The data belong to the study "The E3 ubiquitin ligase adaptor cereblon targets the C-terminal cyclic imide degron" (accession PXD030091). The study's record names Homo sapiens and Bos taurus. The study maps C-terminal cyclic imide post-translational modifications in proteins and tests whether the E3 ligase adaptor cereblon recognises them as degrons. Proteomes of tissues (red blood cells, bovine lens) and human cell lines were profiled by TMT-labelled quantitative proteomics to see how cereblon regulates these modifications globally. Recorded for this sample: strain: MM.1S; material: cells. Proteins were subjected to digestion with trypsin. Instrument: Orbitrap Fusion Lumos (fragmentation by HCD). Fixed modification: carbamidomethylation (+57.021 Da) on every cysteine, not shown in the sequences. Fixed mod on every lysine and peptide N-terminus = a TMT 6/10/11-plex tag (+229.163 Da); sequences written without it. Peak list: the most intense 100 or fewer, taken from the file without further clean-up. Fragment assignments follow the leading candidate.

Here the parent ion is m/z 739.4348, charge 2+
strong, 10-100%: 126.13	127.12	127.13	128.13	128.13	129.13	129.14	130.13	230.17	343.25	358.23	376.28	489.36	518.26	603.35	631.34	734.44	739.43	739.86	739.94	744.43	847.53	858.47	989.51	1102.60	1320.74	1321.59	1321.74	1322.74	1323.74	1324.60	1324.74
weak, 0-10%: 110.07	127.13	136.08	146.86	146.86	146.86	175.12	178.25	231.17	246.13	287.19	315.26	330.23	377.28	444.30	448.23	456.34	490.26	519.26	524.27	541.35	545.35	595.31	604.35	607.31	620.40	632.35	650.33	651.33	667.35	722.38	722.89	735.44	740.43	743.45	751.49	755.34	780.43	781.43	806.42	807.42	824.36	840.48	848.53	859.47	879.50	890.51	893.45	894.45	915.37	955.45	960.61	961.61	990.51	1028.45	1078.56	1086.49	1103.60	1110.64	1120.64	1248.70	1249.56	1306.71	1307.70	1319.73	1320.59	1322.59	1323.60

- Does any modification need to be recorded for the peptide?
  Modifications to report: none.

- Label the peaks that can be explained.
  126.13 → tag reporter
127.12 → tag reporter
127.13 → tag reporter
127.13 → tag reporter
128.13 → tag reporter
128.13 → tag reporter
129.13 → tag reporter
129.14 → tag reporter
130.13 → tag reporter
230.17 → cleaved tag
231.17 → cleaved tag M+1
287.19 → b1
330.23 → a2
358.23 → b2
376.28 → y1
377.28 → y1 M+1
489.36 → y2
490.26 → a3
518.26 → b3
519.26 → b3 M+1
603.35 → a4
604.35 → a4 M+1
620.40 → y3
631.34 → b4
632.35 → b4 M+1
734.44 → y4
735.44 → y4 M+1
739.43 → p^2
739.94 → p^2 M+1
740.43 → p^2 M+2
744.43 → b5
847.53 → y5
848.53 → y5 M+1
858.47 → b6
859.47 → b6 M+1
960.61 → y6
961.61 → y6 M+1
989.51 → b7
990.51 → b7 M+1
1102.60 → b8
1103.60 → b8 M+1
1120.64 → y7

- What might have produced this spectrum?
  GACILNMLK
Confidence: 0.99

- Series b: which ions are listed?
  b1, b2, b3, b4, b5, b6, b7 and b8.

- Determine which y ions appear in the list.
  y1, y2, y3, y4, y5, y6 and y7.

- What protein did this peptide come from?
  Endoplasmic reticulum aminopeptidase 2 (ERAP2, Q6P179, Homo sapiens), residues 458 to 466 (other genes whose proteins hold it: 1).

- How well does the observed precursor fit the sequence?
  Calculation gives m/z 739.4354, hence an error of -0.8 ppm.